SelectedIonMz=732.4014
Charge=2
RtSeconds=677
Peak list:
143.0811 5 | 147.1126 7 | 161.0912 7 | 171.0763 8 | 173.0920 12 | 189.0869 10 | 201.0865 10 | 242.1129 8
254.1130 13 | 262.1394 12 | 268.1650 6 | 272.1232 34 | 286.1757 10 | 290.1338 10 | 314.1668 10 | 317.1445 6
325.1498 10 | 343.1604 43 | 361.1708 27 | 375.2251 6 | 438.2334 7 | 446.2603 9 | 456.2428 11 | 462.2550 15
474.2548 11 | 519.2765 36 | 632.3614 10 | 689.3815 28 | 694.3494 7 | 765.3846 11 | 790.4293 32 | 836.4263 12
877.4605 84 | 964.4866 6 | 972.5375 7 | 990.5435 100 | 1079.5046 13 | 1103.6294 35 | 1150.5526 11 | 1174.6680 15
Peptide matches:
  TSTAILSTGIGSLDK - very high, 99%
Modified residues: none | Elemental formula: C62H110N16O24 | Explained intensity: 82% | Backbone bonds with an ion: 13 of 14 | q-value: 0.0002 | Measured neutral mass: 1462.788 Da | Stretches of unproven order: T1-S2
Peak assignments: 147.11 is y1 | 161.09 is a2 | 171.08 is b2-H2O | 173.09 is internal-TA | 189.09 is b2 | 262.14 is y2 | 268.17 is internal-TAI-H2O | 272.12 is b3-H2O | 286.18 is internal-TAI | 290.13 is b3 | 343.16 is b4-H2O | 361.17 is b4 | 375.23 is y3 | 446.26 is a5 | 456.24 is b5-H2O | 462.26 is y4 | 474.25 is b5 | 519.28 is y5 | 632.36 is y6 | 689.38 is y7 | 790.43 is y8 | 877.46 is y9 | 972.54 is y10-H2O | 990.54 is y10 | 1103.63 is y11 | 1174.67 is y12

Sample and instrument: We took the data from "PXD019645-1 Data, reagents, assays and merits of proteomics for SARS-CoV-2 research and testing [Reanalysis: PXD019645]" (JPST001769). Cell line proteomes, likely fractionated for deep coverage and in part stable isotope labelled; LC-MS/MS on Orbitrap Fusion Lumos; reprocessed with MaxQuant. Protein digestion was performed with trypsin. Measured on Orbitrap Fusion Lumos.